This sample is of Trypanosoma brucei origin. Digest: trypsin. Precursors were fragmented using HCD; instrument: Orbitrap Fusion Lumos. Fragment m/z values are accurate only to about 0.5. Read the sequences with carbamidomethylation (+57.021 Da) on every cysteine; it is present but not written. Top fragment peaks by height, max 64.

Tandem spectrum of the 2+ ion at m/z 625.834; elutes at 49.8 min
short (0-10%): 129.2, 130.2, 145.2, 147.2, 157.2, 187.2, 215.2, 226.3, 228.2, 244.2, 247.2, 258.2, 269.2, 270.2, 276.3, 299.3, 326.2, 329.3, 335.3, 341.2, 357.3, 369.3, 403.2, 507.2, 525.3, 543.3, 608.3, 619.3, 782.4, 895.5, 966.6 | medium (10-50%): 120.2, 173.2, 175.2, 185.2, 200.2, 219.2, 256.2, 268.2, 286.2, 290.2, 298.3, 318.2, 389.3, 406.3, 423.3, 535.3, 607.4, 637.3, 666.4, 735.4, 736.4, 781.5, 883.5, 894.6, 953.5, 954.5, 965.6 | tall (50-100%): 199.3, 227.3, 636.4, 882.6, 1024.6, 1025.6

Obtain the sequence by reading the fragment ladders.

The precursor appears at m/z 625.834 with charge 2+; its neutral mass is 1249.653 Da.

y-ion series, C-terminus onward, starting at 19.018 (water plus a proton):
y1 175.2: +156.2 = R
y2 335.3: +160.1 = C(+57.02)
y3 406.3: +71.0 = A
y4 535.3: +129.0 = E
y5 636.4: +101.1 = T
y6 735.4: +99.0 = V
y7 882.6: +147.2 = F
y8 953.5: +70.9 = A
y9 1024.6: +71.1 = A
Whole peptide (MH+) minus the last y ion: 226.1 = tentatively E + P, or L/I + L/I, order unknown

Start at 1.007 (a proton) and follow the b series from the N-terminus:
b2 227.3: +226.3 = tentatively E + P, or L/I + L/I, order unknown
b3 298.3: +71.0 = A
b4 369.3: +71.0 = A

These steps get as far as [gap 226.3]AAFVTEACR, leaving the gaps open.

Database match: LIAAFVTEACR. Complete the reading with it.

The gap of 226.3 is LI, calculated 226.168.
Its calculated mass is 1249.649 Da, and the precursor gives 1249.653.

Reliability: near certain
Annotated peaks: 1024.6 y9+, 199.3 a2+, 227.3 b2+, 636.4 y5+, 1025.6 y9+ isotope, 882.6 y7+, 735.4 y6+, 953.5 y8+, 298.3 b3+, 120.2 imm. F, 883.5 y7+ isotope, 406.3 y3+, 954.5 y8+ isotope, 175.2 y1+, 736.4 y6+ isotope, 389.3 y3-NH3+, 535.3 y4+, 637.3 y5+ isotope, 318.2 y2-NH3+, 341.2 a4+, 157.2 y1-H2O+, 369.3 b4+, 619.3 y5-NH3+, 335.3 y2+